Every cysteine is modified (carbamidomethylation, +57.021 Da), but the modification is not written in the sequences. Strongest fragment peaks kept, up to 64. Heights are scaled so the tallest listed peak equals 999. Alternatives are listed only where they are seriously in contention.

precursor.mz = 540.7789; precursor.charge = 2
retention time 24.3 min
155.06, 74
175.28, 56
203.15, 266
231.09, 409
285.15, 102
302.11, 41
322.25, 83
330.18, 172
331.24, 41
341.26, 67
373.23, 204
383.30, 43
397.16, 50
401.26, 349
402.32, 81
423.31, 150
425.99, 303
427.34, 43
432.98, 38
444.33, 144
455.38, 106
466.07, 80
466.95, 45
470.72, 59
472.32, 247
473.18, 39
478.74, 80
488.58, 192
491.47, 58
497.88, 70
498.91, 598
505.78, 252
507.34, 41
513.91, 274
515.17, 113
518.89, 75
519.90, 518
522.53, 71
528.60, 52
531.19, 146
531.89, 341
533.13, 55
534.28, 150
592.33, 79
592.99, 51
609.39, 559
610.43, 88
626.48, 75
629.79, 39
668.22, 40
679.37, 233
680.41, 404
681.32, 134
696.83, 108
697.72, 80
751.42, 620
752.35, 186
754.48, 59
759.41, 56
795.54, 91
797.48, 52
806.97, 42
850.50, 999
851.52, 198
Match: VMVAAADTFR
Probability correct: 99%
Mass error: -0.1 ppm; Bonds covered: 8 of 9; Source protein: Signal recognition particle receptor FtsY (ftsY, A0AAC9W3V3); Protein positions: 131-140; Organism: Eubacterium limosum; Residues whose order the peaks leave open: A6-D7
Peak labels: 850.50 -> y8, 751.42 -> y7, 609.39 -> y5, 231.09 -> b2, 680.41 -> y6, 401.26 -> b4, 531.89 -> precursor-H2O++, 425.99 -> y8++, 203.15 -> a2, 472.32 -> b5, 373.23 -> a4, 851.52 -> y8 isotope, 752.35 -> y7 isotope, 330.18 -> b3, 423.31 -> y3, 444.33 -> a5, 681.32 -> y6 isotope, 610.43 -> y5 isotope, 322.25 -> y2, 402.32 -> b4 isotope, 592.33 -> y5-NH3, 491.47 -> y9++, 759.41 -> b8, 175.28 -> y1, 383.30 -> b4-H2O, 473.18 -> b5 isotope

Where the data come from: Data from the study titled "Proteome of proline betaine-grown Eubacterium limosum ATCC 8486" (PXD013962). Organism(s): Eubacterium limosum. Experimental condition: strain: ATCC 8486; material: cells; medium: defined medium with 50 mM proline betaine; treatment: growth substrate proline betaine. Proteins were subjected to digestion with trypsin. The mass spectrometer used for acquisition was Orbitrap Fusion. Expect fragment mass errors of up to 0.5 m/z.